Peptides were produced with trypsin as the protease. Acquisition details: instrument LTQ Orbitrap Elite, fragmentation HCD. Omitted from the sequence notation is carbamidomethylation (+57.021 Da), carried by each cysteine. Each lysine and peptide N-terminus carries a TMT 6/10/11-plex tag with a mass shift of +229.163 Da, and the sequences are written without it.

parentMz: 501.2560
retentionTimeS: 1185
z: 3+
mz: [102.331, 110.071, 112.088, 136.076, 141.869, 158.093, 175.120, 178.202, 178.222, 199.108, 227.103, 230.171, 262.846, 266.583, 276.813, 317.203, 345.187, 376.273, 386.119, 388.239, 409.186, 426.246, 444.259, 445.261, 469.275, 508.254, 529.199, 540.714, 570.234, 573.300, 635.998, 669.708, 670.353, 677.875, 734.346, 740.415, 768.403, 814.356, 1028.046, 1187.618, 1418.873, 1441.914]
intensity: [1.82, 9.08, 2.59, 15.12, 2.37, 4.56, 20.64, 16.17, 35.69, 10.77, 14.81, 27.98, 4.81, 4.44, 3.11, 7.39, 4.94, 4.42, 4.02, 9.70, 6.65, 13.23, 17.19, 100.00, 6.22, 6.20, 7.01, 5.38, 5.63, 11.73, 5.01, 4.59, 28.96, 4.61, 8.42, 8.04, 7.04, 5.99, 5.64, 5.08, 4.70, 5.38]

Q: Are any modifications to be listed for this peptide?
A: Yes - oxidation on M11.

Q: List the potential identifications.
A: SAGPPEPEVSM(ox)R, probability 0.99

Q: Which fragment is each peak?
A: immonium R-NH3 = 112.088, y1-NH3 = 158.093, y1 = 175.120, whole tag = 230.171, b1 = 317.203, y3-CH4SO = 345.187, b2 = 388.239, y3 = 409.186, y4-CH4SO = 444.259, b3 = 445.261, y4 = 508.254, y5-CH4SO = 573.300, y6-CH4SO = 670.353, y6 = 734.346, a6 = 740.415, b6 = 768.403

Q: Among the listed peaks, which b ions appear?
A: b1, b2, b3 and b6.